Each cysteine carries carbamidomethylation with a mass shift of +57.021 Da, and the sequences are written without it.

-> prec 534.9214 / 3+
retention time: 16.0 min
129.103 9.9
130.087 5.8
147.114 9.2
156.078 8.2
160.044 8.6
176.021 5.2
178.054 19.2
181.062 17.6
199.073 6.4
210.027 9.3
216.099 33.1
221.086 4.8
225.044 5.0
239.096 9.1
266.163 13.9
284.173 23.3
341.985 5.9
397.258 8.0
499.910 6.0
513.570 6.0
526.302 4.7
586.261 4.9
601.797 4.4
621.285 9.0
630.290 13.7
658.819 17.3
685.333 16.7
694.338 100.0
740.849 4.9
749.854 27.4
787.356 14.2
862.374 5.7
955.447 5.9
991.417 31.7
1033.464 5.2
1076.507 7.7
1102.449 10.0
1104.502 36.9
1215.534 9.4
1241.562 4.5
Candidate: SQANERDFEEIHK (confidence 99%)
Elemental formula: C67H103N21O25
Mass error: -0.6 ppm
Explained intensity: 51%
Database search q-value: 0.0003
Fragment assignments: 147.11 -> y1; 284.17 -> y2; 397.26 -> y3; 526.30 -> y4; 601.80 -> y9^2; 658.82 -> y10^2; 694.34 -> y11^2; 216.10 -> b2; 129.10 -> y1-H2O; 130.09 -> y1-NH3; 266.16 -> y2-H2O; 685.33 -> y11-H2O^2; 749.85 -> y12-NH3^2; 199.07 -> b2-NH3

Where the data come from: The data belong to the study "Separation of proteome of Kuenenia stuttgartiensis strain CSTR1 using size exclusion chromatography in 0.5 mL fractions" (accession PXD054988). The sample comes from Candidatus Kuenenia stuttgartensis. Experimental condition: run type: fraction series; strain: CSTR1; material: cell extract; extract: size exclusion fraction F3 (0.5 mL); fraction: F3. Peptides were generated by digestion with trypsin. Acquisition details: instrument Orbitrap Fusion, fragmentation HCD.